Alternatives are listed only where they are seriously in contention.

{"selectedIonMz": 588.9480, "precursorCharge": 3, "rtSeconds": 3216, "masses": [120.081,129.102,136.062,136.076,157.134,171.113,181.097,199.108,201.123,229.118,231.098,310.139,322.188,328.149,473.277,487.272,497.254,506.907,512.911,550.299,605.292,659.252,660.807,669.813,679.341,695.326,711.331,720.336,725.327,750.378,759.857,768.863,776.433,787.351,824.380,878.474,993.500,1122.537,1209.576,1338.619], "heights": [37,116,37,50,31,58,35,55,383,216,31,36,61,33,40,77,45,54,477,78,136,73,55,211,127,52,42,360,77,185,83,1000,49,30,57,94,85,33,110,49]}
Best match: VEPTESEDKAELDRF (0.99)
Modifications: none
Molecular formula: C75H117N19O30
Mass error: +0.5 ppm
Explained intensity: 87%
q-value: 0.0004
Protein match: Glycine dehydrogenase (decarboxylating), mitochondrial (GLDC, P23378)
Protein positions: 905-919
Taxon: Homo sapiens
Peak labels:
120.08 → Imm-F
171.11 → PT-28 internal
181.10 → PT-18 internal
199.11 → PT internal
201.12 → a2
229.12 → b2
231.10 → TE internal
310.14 → EPT-18 internal
322.19 → y2
328.15 → EPT internal
497.25 → y8^2
512.91 → y13^3
550.30 → y4
605.29 → y10^2
659.25 → PTESED internal
660.81 → y11-18^2
669.81 → y11^2
679.34 → y5
711.33 → y12-18^2
720.34 → y12^2
750.38 → y6
759.86 → y13-18^2
768.86 → y13^2
824.38 → y14-18^2
878.47 → y7
993.50 → y8
1122.54 → y9
1209.58 → y10
1338.62 → y11

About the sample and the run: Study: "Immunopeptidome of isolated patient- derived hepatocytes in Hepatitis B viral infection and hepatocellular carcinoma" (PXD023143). The sample is from Homo sapiens. The spectra come from peptides that were not subjected to protease digestion. The instrument was Orbitrap Fusion Lumos, and the fragmentation method was HCD.